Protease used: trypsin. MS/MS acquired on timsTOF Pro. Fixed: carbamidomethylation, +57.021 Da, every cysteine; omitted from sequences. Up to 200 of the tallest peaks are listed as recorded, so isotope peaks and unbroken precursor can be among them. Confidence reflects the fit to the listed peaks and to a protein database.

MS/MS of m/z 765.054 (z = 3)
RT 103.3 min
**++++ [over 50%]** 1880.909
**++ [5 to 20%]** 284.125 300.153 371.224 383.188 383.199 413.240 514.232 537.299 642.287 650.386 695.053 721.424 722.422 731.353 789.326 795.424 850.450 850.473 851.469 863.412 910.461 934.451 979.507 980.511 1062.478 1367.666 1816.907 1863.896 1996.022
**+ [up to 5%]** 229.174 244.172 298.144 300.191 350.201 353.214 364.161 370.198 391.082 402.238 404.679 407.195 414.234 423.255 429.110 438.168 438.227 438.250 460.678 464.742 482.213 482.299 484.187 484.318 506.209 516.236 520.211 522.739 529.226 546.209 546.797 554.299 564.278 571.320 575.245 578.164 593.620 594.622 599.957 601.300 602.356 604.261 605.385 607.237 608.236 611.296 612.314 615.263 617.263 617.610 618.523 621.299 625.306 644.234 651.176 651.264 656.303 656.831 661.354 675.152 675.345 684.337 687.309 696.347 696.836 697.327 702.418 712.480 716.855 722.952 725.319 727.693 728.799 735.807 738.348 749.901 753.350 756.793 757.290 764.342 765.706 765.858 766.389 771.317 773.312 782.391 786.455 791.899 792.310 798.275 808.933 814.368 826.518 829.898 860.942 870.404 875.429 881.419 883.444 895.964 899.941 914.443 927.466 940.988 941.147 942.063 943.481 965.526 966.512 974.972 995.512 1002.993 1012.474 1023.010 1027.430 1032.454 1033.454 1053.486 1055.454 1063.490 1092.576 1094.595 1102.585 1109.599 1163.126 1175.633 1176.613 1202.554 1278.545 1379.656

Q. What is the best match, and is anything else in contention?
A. AIDIPGEVMQM(ox)LEEAINYLK
Estimated probability: 90%
Lower-ranked matches: AIDIPGEVM(ox)QMLEEAINYLK (confidence 5%)
These differ only in where the modification sits.

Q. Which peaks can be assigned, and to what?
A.
1880.909: y(16)
537.299: y(4)
1863.896: y(16)-NH3
1816.907: y(16)-CH4SO
850.473: y(7)
650.386: y(5)
642.287: internal PGEVMQ
300.153: b(3)
514.232: internal PGEVM
383.188: internal DIPG
721.424: y(6)
413.240: b(4)
722.422: y(6) 13C
284.125: internal PGE
980.511: y(8) 13C
1367.666: y(11)
795.424: b(8)
979.507: y(8)
684.337: y(11)++
546.797: y(9)++
675.345: y(11)-H2O++
1092.576: y(9)
883.444: y(15)-H2O++
423.255: y(3)
506.209: internal VMQM(ox)
1175.633: y(10)-CH4SO
696.347: b(7)

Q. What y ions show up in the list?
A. y3, y4, y5, y6, y7, y8, y9, y11 and y16.